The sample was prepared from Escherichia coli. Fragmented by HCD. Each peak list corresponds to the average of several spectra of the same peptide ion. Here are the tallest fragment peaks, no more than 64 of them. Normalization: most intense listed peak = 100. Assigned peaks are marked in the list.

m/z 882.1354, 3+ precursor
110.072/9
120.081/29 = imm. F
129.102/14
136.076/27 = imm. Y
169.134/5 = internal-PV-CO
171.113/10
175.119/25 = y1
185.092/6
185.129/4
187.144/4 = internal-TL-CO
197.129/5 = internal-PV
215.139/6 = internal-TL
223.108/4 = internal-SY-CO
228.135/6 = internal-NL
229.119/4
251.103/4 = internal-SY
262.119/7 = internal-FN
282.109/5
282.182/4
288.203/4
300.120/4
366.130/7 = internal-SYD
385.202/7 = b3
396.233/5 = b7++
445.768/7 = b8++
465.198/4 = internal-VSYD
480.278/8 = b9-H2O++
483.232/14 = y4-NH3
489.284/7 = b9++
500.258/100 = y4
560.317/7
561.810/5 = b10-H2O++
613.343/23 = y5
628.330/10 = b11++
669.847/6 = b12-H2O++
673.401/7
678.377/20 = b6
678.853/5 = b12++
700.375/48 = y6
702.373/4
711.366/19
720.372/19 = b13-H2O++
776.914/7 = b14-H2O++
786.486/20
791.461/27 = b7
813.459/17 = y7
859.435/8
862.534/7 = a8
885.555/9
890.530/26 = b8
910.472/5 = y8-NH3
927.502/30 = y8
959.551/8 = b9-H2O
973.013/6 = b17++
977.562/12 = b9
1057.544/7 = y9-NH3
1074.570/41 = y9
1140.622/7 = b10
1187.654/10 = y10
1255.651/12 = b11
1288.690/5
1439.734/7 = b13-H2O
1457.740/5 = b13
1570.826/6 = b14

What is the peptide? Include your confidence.
RPMPPVIVSYDTTLFNLSLPNNR
Match confidence: 99%

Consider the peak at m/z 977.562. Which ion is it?
mz=977.562; ion=b9; description=the first 9 residues (RPMPPVIVS), charge 1+

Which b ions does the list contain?
b3, b6, b7, b8, b9, b10, b11, b12, b13, b14 and b17.